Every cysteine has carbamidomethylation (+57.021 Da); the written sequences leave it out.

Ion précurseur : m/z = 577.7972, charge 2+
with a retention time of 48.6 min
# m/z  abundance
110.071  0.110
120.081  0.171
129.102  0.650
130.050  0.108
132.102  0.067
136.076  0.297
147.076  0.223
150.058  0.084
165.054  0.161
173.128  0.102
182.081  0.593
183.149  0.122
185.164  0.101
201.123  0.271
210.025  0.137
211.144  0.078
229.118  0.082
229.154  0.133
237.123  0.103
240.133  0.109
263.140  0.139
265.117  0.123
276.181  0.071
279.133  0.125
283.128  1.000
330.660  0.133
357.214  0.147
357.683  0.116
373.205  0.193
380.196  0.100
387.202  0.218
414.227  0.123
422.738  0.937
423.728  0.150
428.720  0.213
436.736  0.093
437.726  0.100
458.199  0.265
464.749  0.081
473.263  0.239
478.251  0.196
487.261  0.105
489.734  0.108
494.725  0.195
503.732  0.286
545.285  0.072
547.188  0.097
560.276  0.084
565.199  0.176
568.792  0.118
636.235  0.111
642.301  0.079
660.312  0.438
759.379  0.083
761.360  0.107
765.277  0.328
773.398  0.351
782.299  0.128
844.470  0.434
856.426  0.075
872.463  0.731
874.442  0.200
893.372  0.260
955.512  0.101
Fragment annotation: 283.128: y2 | 872.463: b7 | 182.081: y1 | 660.312: b5 | 844.470: a7 | 773.398: b6 | 136.076: Imm-Y | 387.202: b6++ | 478.251: b8-H2O++ | 330.660: b5++ | 265.117: y2-H2O | 568.792: parent-H2O++ | 487.261: b8++ | 436.736: b7++ | 642.301: b5-H2O | 545.285: b4
Peptide matches: {"REKMDLVTY": "almost certain, 99%"}
Mods: none | Formula: C50H83N13O16S | Precursor mass error: -0.3 ppm | Explained intensity: 38% | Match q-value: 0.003 | Neutral mass: 1153.580 Da | Specificity: one end was not made by the enzyme

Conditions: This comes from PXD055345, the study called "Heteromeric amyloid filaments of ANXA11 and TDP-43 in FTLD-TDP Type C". The origin of the sample is Homo sapiens. Experimental condition: material: prefrontal cortex, sarkosyl-insoluble filament extract; clinical group: FTLD-TDP type C; extract: sarkosyl-insoluble, chymotrypsin digest; fraction: 1. Peptides were generated by digestion with chymotrypsin. Data were collected with HCD fragmentation on Q Exactive Plus.